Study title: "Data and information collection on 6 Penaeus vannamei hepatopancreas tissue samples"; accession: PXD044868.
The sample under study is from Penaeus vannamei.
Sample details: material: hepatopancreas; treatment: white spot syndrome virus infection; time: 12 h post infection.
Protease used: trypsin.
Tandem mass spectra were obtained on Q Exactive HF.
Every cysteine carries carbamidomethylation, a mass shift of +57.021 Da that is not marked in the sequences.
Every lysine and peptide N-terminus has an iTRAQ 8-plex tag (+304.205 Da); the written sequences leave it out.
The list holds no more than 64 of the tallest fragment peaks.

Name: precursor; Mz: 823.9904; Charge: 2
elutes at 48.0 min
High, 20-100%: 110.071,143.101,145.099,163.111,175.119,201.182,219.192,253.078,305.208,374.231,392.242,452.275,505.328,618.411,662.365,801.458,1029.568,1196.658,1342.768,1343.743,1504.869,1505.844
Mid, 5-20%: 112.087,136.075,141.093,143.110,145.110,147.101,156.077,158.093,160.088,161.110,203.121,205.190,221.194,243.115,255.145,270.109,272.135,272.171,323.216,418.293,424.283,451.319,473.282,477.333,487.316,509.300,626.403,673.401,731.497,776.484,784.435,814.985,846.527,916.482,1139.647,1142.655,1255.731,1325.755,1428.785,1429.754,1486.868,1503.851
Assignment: SLLIDQSLALNR
Posterior probability: 99%
PTMs: only the fixed ones
Calculated monoisotopic mass: 1645.9670 Da
Precursor error: -0.4 ppm
Bonds covered: 8 of 11
Taxon: Penaeus vannamei
Observed mass: 1645.966 Da
Order not fixed by the main ion series: S7-L8, A9-N11
Peak labels: y7 (801.458); y1 (175.119); b1 (392.242); b3 (618.411); b2 (505.328); y9 (1029.568); y8 (916.482); y11 (1255.731); y10 (1142.655); b5 (846.527); prec-H2O²⁺ (814.985); b4 (731.497); y7-NH3 (784.435); a2 (477.333); b2-H2O (487.316); y2-NH3 (272.135); y1-NH3 (158.093); y6 (673.401); y4 (473.282); R-NH3 immonium (112.087)